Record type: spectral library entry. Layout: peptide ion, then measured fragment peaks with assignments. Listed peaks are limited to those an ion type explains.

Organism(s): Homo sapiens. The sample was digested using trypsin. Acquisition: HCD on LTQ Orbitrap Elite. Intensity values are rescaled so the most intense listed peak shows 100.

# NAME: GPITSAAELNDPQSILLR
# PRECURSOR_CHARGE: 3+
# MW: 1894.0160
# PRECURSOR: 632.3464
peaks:
mass:127.086 | relInt:28.78 | annotation:a2;
mass:155.081 | relInt:23.79 | annotation:b2;
mass:175.119 | relInt:25.00 | annotation:y1;
mass:226.120 | relInt:11.18 | annotation:internal-PQ;
mass:240.169 | relInt:10.50 | annotation:a3;
mass:288.204 | relInt:16.69 | annotation:y2;
mass:401.284 | relInt:20.70 | annotation:y3;
mass:413.760 | relInt:28.59 | annotation:y7++;
mass:514.373 | relInt:18.47 | annotation:y4;
mass:601.402 | relInt:85.40 | annotation:y5;
mass:727.353 | relInt:15.41 | annotation:b8;
mass:729.461 | relInt:24.28 | annotation:y6;
mass:826.520 | relInt:100.00 | annotation:y7
Match confidence: 99%

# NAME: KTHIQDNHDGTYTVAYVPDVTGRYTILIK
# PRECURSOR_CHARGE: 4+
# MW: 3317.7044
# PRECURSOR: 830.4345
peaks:
mass:129.102 | relInt:59.23 | annotation:y1-H2O;
mass:130.086 | relInt:26.12 | annotation:y1-NH3;
mass:136.075 | relInt:56.45 | annotation:immonium Y;
mass:147.113 | relInt:45.02 | annotation:y1;
mass:235.107 | relInt:14.88 | annotation:internal-AY;
mass:260.197 | relInt:29.03 | annotation:y2;
mass:334.175 | relInt:12.55 | annotation:internal-VAY;
mass:373.280 | relInt:11.32 | annotation:y3;
mass:435.224 | relInt:10.81 | annotation:internal-YTVA;
mass:545.256 | relInt:24.37 | annotation:b9++;
mass:573.765 | relInt:14.88 | annotation:b10++;
mass:582.363 | relInt:19.34 | annotation:y10++;
mass:615.282 | relInt:28.86 | annotation:b11-H2O++;
mass:624.294 | relInt:19.59 | annotation:b11++;
mass:688.402 | relInt:58.84 | annotation:y12++;
mass:696.815 | relInt:12.47 | annotation:b12-H2O++;
mass:697.314 | relInt:13.46 | annotation:b12-NH3++;
mass:705.823 | relInt:20.07 | annotation:b12++;
mass:706.323 | relInt:21.69 | annotation:b12++ iso1;
mass:723.374 | relInt:13.22 | annotation:b6;
mass:737.934 | relInt:12.10 | annotation:y13++;
mass:747.342 | relInt:50.83 | annotation:b13-H2O++;
mass:756.346 | relInt:30.83 | annotation:b13++;
mass:796.880 | relInt:24.85 | annotation:b14-H2O++;
mass:797.376 | relInt:27.08 | annotation:b14-NH3++;
mass:805.887 | relInt:26.49 | annotation:b14++;
mass:806.383 | relInt:29.76 | annotation:b14++ iso1;
mass:819.461 | relInt:19.09 | annotation:y14++;
mass:826.178 | relInt:10.85 | annotation:prec-NH3++++;
mass:826.428 | relInt:12.15 | annotation:prec-NH3++++ iso1;
mass:826.676 | relInt:13.31 | annotation:prec-NH3++++ iso2;
mass:832.890 | relInt:15.22 | annotation:b15-NH3++;
mass:837.421 | relInt:10.19 | annotation:b7;
mass:841.400 | relInt:59.42 | annotation:b15++;
mass:854.983 | relInt:36.33 | annotation:y15++;
mass:904.518 | relInt:24.01 | annotation:y16++;
mass:914.431 | relInt:10.08 | annotation:b16-NH3++;
mass:922.922 | relInt:25.90 | annotation:b16++;
mass:955.045 | relInt:18.10 | annotation:y17++;
mass:972.457 | relInt:16.06 | annotation:b17++;
mass:1064.630 | relInt:11.36 | annotation:y9;
mass:1115.599 | relInt:9.65 | annotation:y20++;
mass:1375.797 | relInt:100.00 | annotation:y12;
mass:1474.856 | relInt:11.73 | annotation:y13
Match confidence: 99%